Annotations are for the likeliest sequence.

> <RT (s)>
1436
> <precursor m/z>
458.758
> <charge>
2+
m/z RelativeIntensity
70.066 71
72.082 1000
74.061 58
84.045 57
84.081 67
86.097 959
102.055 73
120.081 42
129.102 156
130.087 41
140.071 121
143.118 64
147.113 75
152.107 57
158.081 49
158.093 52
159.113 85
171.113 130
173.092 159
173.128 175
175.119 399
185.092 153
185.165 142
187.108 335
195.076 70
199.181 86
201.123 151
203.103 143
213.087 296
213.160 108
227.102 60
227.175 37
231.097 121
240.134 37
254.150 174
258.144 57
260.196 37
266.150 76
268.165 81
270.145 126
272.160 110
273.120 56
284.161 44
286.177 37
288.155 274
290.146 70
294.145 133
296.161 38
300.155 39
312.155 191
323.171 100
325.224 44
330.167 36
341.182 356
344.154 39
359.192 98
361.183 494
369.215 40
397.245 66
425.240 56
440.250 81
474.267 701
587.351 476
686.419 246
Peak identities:
immonium V: 72.082
immonium L/I: 86.097
y4: 474.267
y3: 361.183
y5: 587.351
y1: 175.119
b2-H2O: 213.087
y6: 686.419
b3-H2O: 312.155
internal-TV-CO: 173.128
internal-TV: 201.123
a2: 203.103
internal-VL-CO: 185.165
b2: 231.097
internal-VL: 213.160
internal-LL-CO: 199.181
a1: 102.055
y2: 290.146
immonium T: 74.061
immonium E-H2O: 84.045
y2-NH3: 273.120
b4-H2O: 425.240
y1-NH3: 158.093
y3-NH3: 344.154
internal-LAD: 300.155
internal-LL: 227.175
b3: 330.167
Ranked matches:
1. ETVLLADR (firm)
Chemical formula: C39H69N11O14; Monoisotopic mass: 915.5025 Da; Matched intensity: 63%; Protein: DNA-directed RNA polymerase subunit beta' (rpoC, Q1D7U2); Position in protein: 604-611; Organism: Myxococcus xanthus; Measured neutral mass: 915.501 Da; Order not fixed by the main ion series: E1-T2

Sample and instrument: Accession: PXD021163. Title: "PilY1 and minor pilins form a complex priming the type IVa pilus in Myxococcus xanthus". Taxon: Myxococcus xanthus DK 1622. Sample conditions: strain: DK1622 derivative. Enzyme: trypsin. The data come from Q Exactive.